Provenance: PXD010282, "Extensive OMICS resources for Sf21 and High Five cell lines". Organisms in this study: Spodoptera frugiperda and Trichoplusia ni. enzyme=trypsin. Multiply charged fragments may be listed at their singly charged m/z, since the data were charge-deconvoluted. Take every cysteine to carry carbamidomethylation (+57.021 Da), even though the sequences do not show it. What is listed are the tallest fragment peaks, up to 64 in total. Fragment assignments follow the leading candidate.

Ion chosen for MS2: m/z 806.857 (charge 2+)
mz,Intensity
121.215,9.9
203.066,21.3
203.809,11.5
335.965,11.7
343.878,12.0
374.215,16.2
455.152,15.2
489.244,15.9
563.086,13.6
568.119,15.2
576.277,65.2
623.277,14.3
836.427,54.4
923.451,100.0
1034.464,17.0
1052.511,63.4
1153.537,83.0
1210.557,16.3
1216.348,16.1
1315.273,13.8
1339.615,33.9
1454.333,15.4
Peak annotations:
mz,ion
203.066,b2
374.215,y3
489.244,y4
576.277,y5
836.427,y7
923.451,y8
1052.511,y9
1153.537,y10
1339.615,y12
Possible sequences:
1. SDAGETESFLSDAQR, 0.99
Elemental formula: C65H101N19O29 | Backbone bonds with an ion: 9 of 14 | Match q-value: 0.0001 | Residues whose order the peaks leave open: S1-D2, G4-E5, F9-L10, A13-R15